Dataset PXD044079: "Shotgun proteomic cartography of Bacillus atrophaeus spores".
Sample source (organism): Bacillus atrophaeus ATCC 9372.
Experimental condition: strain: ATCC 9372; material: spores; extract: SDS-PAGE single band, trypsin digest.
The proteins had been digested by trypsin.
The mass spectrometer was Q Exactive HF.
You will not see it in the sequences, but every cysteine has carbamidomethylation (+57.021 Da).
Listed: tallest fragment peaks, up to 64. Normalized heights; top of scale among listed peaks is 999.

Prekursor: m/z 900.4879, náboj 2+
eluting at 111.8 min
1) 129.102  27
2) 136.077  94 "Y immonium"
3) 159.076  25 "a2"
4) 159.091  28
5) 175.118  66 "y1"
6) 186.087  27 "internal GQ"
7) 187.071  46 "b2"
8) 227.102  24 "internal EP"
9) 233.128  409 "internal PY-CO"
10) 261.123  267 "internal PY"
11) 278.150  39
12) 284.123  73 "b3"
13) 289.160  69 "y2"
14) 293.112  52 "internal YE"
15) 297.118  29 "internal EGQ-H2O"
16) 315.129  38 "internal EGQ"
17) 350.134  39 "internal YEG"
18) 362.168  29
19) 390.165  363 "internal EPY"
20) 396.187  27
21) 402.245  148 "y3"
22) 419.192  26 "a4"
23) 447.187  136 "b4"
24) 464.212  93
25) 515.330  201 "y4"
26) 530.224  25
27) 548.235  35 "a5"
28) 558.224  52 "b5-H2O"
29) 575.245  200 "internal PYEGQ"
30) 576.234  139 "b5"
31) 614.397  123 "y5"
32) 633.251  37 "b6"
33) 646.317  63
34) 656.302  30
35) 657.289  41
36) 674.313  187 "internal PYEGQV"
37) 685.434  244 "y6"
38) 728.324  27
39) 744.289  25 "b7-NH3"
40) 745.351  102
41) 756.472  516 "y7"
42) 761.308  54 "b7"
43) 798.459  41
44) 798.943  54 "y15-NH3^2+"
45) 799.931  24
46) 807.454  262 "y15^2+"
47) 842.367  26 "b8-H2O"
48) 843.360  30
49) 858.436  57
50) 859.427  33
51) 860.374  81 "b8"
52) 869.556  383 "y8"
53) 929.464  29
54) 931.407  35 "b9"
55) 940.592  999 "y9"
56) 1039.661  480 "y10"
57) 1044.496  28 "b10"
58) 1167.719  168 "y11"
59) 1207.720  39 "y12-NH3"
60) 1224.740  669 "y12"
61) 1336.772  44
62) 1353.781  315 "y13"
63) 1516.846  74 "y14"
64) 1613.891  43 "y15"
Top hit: GEPYEGQVAIAAVILNR
Confidence: 0.99
Elemental formula: C80H130N22O25
Monoisotopic mass: 1798.9577 Da
Precursor error: +1.9 ppm
Explained intensity: 90%
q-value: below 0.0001
Protein match: Spore cortex-lytic enzyme (BATR1942_09345, A0ABM5LYN7)
Species: Bacillus atrophaeus
Measured neutral mass: 1798.961 Da